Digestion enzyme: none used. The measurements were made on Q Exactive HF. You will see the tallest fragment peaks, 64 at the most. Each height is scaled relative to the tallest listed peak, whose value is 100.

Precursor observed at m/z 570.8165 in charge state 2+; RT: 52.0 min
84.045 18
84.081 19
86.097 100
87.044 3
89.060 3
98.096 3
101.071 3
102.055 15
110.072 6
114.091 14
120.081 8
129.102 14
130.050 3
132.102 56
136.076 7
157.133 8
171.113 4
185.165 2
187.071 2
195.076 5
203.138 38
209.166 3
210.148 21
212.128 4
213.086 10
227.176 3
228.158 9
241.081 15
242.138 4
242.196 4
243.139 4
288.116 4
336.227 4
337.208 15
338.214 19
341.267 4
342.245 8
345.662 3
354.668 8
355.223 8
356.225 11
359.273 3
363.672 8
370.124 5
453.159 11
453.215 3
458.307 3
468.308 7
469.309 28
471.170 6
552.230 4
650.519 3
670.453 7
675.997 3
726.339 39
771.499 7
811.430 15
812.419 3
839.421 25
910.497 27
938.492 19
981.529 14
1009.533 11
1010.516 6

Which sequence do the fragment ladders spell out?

The precursor's neutral mass is 1139.618 Da, given m/z 570.8165 and charge 2+.

With water plus a proton (19.018) as the starting point, the y ladder from the C-terminus reads:
y1 132.102: +113.084 = L/I
y2 203.138: +71.036 = A
y? 670.453: +467.315 = a gap that this step does not resolve
y? 771.499: +101.046 = T
Remaining mass between the last y ion and MH+: 369.13 = a gap that this step does not resolve

Starting from a proton (1.007), the b series reads from the N-terminus:
b2 241.081: +240.074 = a gap consistent with C + H
b3 370.124: +129.043 = E
b4 471.170: +101.046 = T
b6 726.339: +255.169 = a gap consistent with R + V
b7 839.421: +113.082 = L/I
b8 938.492: +99.071 = V
b9 1009.533: +71.041 = A
Whole peptide (MH+, less water) minus the last b ion: 113.08 = L/I

These steps get as far as {240.074}ET{255.169}LVAL, leaving the gaps open. L = Leu or Ile.

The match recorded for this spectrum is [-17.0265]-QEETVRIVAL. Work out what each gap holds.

240.074 = [-17.0265]-QE (calculated 240.075)
255.169 = VR (calculated 255.170)
Whole peptide: calculated 1139.619 Da, measured 1139.618.

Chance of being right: 0.99
Ions assigned: 84.045: a(1), 86.097: immonium L/I, 101.071: immonium Q, 102.055: immonium E, 114.091: y(1)-H2O, 132.102: y(1), 171.113: internal VA, 203.138: y(2), 213.086: a(2), 241.081: b(2), 354.668: b(6)-H2O++, 363.672: b(6)++, 370.124: b(3), 453.159: b(4)-H2O, 471.170: b(4), 552.230: b(5)-H2O, 670.453: y(6), 726.339: b(6), 771.499: y(7), 811.430: a(7), 839.421: b(7), 910.497: a(8), 938.492: b(8), 981.529: a(9), 1009.533: b(9)